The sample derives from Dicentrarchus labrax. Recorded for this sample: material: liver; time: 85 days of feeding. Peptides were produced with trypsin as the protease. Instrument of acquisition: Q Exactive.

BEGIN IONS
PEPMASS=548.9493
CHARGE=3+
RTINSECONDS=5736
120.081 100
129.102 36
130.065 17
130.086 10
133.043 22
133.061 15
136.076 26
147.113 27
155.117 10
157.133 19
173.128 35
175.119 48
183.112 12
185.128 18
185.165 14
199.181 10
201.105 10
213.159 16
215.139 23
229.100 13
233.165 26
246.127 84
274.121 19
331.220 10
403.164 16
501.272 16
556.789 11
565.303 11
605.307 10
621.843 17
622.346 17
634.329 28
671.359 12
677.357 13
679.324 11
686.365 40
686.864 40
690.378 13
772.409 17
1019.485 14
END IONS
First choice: C[Carbamidomethyl]LELQALLEDERR - 99%
Modifications: carbamidomethylation on C1
Mass error: -2.4 ppm
Intensity explained: 40%
Backbone bonds with an ion: 6 of 12
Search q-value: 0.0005
Order not shown by the fragments: C1-L2, A6-E11
Peaks accounted for:
m/z 133.043: a1
m/z 175.119: y1
m/z 246.127: a2
m/z 274.121: b2
m/z 331.220: y2
m/z 403.164: b3
m/z 501.272: y8^2
m/z 556.789: y9-NH3^2
m/z 565.303: y9^2
m/z 621.843: y10^2
m/z 622.346: y10^2 isotope
m/z 677.357: y11-H2O^2
m/z 686.365: y11^2
m/z 686.864: y11^2 isotope